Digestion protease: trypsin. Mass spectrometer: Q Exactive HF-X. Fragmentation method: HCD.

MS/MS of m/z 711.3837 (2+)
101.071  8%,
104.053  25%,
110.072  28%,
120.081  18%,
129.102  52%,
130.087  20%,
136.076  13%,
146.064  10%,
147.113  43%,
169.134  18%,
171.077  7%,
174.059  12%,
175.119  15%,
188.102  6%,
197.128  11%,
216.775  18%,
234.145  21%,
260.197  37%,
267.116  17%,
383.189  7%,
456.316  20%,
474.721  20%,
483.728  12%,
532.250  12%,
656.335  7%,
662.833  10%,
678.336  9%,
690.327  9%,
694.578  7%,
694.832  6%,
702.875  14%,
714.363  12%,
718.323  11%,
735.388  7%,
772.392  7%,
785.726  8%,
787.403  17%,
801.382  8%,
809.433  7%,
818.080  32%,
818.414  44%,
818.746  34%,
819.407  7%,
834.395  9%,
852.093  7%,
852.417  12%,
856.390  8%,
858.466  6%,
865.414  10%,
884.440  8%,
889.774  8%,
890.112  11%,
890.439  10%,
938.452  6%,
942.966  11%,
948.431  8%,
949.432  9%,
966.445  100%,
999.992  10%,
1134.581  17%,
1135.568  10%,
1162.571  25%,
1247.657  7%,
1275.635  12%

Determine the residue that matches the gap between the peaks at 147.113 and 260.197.
Spacing 113.084 -> leucine or isoleucine (L/I), residue mass 113.084.

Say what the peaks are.
  104.05 imm(M)
  129.10 y1-H2O
  130.09 y1-NH3
  136.08 imm(Y)
  147.11 y1
  169.13 PV-CO internal
  197.13 PV internal
  260.20 y2
  383.19 b6 2+
  456.32 y4
  474.72 b8-H2O 2+
  483.73 b8 2+
  532.25 b9 2+
  678.34 b5
  702.88 prec-NH3 2+
  834.40 b7-H2O
  852.42 b7
  858.47 y8
  938.45 a8
  948.43 b8-H2O
  949.43 b8-NH3
  966.45 b8
  1134.58 y10-H2O
  1162.57 b10
  1247.66 y11-H2O
  1275.64 b11

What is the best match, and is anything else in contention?
1. RLMYNSSNPVLK (very strong, 99%)

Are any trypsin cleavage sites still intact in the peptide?
1 found, after R1.

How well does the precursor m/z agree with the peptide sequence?
m/z calculated: 711.3821. Resulting error: +2.2 ppm.